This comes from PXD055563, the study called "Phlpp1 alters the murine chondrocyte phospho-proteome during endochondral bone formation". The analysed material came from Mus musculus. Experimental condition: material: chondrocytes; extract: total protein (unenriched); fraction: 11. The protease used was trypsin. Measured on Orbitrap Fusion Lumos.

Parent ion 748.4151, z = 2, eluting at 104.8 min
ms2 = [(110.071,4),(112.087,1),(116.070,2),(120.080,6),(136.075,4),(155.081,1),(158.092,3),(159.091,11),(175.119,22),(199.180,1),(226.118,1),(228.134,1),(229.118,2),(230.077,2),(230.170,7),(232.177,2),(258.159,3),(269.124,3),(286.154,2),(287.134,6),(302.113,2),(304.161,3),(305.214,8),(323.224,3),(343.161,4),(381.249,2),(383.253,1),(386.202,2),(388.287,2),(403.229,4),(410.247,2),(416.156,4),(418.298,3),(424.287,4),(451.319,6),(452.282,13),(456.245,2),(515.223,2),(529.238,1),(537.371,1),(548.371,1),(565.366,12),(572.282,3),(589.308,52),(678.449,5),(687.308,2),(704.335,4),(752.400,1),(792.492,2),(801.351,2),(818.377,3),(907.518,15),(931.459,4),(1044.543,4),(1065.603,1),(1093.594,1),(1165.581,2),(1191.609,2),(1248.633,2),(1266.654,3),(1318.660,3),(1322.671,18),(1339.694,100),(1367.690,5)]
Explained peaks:
112.087 imm. R-NH3
120.080 imm. F
158.092 y1-NH3
159.091 imm. W
175.119 y1
228.134 IN internal
229.118 VE internal
230.077 ND internal
286.154 y2-H2O
287.134 y2-NH3
302.113 DW internal
304.161 y2
305.214 intact tag
343.161 IND internal
386.202 y3-NH3
403.229 y3
416.156 NDW internal
424.287 a1
452.282 b1
456.245 IIND internal
515.223 NDWV internal
529.238 INDW internal
537.371 a2
565.366 b2
572.282 y4-NH3
589.308 y4
678.449 b3
687.308 y5-NH3
704.335 y5
792.492 b4
801.351 y6-NH3
818.377 y6
907.518 b5
931.459 y7
1044.543 y8
1065.603 a6
1093.594 b6
Leading candidate: [TMTpro]-FIINDWVER
Reliability: 99%
Mods: a TMTpro tag on the N-terminus
Elemental formula: C64[13C]7H107N15[15N]2O18
Mass error: +0.1 ppm
Bonds covered: 8 of 8
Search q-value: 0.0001
Source protein: Plasminogen activator inhibitor 1 (Serpine1, P22777)
Residues: 157-165
Stretches of unproven order: none